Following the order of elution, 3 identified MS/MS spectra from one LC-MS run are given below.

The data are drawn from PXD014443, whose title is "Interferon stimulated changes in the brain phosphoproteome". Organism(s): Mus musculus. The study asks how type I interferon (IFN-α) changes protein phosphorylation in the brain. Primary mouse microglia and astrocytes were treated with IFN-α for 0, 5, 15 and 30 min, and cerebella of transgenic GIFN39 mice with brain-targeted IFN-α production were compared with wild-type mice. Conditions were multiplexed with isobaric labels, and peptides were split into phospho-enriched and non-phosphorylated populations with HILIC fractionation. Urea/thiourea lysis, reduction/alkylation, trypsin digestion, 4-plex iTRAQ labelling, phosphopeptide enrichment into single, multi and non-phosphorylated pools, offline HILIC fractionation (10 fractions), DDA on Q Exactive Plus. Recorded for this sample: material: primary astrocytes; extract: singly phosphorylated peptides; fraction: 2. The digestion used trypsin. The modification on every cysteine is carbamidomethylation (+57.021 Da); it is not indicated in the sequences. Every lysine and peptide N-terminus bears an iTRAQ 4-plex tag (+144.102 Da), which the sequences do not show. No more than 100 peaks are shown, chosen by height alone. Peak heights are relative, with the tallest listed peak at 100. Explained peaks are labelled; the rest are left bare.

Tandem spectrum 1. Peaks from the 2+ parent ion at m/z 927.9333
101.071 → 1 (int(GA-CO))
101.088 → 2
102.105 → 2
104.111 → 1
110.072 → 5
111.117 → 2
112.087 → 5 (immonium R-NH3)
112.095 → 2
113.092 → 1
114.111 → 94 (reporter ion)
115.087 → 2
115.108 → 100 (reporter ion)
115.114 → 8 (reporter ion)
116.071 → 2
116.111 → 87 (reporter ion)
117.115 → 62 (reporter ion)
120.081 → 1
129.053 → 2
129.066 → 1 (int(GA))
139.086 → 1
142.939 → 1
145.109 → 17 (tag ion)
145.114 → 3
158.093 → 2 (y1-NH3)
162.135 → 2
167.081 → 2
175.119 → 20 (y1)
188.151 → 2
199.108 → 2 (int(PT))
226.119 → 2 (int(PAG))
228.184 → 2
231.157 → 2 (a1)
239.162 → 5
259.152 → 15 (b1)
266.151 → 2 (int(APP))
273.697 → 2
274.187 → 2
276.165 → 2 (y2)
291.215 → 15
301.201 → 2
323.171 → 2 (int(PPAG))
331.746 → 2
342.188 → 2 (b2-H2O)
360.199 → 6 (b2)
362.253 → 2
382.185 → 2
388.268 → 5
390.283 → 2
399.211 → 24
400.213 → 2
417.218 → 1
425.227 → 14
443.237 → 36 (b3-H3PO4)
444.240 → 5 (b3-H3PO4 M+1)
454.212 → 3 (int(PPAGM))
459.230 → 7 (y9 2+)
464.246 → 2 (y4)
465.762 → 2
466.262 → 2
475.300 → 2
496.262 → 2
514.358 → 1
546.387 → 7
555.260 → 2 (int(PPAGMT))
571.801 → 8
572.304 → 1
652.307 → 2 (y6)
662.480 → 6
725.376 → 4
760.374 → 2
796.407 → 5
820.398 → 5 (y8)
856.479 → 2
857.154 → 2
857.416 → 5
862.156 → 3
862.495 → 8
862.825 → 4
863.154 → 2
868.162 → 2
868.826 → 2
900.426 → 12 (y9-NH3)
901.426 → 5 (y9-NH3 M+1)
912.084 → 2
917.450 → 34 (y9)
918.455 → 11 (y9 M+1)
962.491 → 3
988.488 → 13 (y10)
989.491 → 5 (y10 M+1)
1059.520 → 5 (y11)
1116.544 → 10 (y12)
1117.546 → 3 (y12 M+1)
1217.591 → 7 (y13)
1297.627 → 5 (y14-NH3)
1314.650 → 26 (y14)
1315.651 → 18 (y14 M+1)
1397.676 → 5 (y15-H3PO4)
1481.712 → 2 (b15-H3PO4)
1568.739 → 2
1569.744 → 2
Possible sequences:
- NTT[+79.9663]PTGAAPPAGMTSTR (99%)
Molecular formula: C70[13C]3H124N22[15N]O29PS; Cleavages seen: 13 of 16; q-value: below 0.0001; Source protein: Microtubule-associated protein 4 (Map4, P27546); Order taken from the database: P10-A11, G12-M13, T14-S15

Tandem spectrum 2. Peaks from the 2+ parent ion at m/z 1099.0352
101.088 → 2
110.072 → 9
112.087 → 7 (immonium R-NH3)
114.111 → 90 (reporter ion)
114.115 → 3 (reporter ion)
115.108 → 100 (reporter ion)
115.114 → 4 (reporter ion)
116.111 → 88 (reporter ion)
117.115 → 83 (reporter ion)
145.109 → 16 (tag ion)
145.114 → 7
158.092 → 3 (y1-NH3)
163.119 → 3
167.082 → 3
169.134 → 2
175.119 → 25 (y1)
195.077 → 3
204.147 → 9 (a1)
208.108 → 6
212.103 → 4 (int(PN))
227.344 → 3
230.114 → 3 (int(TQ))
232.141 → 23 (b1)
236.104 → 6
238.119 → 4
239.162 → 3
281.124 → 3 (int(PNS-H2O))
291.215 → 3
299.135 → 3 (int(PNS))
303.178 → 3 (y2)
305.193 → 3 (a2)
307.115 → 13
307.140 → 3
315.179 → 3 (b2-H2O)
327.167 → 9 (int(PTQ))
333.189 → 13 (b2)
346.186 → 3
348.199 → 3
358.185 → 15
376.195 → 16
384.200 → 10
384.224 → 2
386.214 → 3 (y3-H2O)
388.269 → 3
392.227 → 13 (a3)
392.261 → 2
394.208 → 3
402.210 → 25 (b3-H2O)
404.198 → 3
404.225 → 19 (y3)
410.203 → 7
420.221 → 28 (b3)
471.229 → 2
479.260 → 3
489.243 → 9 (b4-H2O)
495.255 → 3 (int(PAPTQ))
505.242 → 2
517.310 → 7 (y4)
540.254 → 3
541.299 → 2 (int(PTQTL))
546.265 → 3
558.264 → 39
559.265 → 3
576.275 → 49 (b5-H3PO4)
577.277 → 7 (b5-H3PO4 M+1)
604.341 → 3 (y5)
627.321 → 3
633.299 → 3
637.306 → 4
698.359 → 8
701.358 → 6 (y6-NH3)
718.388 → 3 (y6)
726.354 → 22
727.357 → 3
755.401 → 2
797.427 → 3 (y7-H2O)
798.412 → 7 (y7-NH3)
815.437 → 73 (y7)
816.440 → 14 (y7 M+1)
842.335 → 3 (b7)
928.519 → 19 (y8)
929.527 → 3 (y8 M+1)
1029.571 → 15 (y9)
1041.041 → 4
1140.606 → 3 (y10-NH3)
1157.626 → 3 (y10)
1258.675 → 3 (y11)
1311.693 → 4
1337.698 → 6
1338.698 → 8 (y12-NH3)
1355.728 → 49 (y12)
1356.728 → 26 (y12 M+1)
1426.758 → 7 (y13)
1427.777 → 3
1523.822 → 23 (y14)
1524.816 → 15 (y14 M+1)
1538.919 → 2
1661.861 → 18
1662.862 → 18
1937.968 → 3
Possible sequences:
- STSSS[+79.9663]PAPTQTLPNSITQR (98%)
Molecular formula: C85[13C]3H150N26[15N]O36P; Cleavages seen: 17 of 18; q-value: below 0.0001; Source protein: Treacle protein (Tcof1, O08784); Order taken from the database: S4-S5

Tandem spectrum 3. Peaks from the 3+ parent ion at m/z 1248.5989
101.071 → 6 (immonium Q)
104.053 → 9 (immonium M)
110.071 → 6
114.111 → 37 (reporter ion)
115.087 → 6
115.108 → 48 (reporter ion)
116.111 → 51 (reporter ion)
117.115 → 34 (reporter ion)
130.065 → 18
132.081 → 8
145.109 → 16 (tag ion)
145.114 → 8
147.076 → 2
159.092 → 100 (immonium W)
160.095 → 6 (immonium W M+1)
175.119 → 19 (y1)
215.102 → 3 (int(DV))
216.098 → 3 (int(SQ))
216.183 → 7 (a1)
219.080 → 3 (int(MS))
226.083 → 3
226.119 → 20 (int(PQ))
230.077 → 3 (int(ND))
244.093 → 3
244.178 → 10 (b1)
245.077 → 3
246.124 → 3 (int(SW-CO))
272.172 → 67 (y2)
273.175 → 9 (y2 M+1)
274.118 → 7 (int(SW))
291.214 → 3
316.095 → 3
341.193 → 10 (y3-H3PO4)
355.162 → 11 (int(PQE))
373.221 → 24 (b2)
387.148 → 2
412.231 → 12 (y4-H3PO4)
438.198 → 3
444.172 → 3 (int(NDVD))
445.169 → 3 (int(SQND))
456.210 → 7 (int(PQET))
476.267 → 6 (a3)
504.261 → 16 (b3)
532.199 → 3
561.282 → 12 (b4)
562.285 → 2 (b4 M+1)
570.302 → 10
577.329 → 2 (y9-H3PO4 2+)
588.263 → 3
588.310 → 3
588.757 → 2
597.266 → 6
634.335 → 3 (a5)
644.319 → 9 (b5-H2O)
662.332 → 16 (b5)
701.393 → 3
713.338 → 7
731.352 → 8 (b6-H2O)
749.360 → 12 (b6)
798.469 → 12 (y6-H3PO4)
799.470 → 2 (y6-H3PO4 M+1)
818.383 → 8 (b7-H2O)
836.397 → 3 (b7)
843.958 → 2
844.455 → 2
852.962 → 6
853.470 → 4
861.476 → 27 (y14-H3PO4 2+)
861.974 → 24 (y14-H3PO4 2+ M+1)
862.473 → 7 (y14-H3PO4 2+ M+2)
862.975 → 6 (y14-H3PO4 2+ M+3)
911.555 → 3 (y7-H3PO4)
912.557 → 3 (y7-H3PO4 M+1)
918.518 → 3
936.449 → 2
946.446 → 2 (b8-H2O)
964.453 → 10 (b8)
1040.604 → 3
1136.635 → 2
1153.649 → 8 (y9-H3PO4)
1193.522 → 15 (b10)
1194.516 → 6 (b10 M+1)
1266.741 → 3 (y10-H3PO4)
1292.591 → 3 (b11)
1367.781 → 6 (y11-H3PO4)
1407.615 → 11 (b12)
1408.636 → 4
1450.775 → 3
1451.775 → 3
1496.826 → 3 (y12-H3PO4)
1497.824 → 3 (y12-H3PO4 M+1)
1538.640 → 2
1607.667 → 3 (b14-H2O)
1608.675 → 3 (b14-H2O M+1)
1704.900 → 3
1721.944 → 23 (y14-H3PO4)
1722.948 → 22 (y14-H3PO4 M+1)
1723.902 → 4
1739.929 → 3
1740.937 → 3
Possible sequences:
- VEMGTSSQNDVDMSWIPQETLNQINKAS[+79.9663]PR (99%)
Molecular formula: C149[13C]6H252N43[15N]2O56PS2; Cleavages seen: 13 of 29; Source protein: Translocon-associated protein subunit alpha (Ssr1, Q9CY50); Order taken from the database: N9-D10, M13-S28